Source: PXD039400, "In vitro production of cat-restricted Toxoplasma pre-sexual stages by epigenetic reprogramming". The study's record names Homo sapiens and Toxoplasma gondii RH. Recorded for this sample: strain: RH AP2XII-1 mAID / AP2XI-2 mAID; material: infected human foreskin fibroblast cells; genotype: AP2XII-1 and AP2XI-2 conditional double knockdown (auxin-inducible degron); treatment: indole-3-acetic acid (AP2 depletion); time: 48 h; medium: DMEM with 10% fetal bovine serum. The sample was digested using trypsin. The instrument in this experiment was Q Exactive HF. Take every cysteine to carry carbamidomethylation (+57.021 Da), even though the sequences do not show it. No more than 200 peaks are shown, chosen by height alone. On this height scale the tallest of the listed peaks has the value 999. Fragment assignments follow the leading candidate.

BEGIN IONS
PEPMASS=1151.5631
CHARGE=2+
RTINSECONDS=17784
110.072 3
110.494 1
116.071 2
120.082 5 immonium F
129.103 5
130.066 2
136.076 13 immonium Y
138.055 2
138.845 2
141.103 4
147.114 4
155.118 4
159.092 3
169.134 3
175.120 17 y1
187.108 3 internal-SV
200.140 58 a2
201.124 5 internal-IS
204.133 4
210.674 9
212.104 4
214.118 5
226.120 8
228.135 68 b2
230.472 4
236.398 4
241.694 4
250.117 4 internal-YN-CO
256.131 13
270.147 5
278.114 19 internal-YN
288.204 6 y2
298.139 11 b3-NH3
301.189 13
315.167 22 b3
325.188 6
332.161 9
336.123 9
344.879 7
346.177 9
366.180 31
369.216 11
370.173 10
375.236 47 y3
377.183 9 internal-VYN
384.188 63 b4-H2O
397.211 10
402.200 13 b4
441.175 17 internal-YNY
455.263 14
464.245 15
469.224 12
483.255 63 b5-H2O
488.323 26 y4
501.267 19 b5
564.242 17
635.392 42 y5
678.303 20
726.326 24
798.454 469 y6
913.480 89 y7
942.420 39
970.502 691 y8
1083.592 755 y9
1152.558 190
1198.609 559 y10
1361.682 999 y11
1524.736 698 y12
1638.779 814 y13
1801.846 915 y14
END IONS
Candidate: NISSVYNYYDIGDYFISIR - confident, 99%
Mods: none
Explained intensity: 92%
Bond coverage: 17 of 18
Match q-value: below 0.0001
Protein: Rhoptry neck protein RON3 (BN1205_064400, V4YW47)
Observed mass: 2301.112 Da
Order not fixed by the main ion series: N1-I2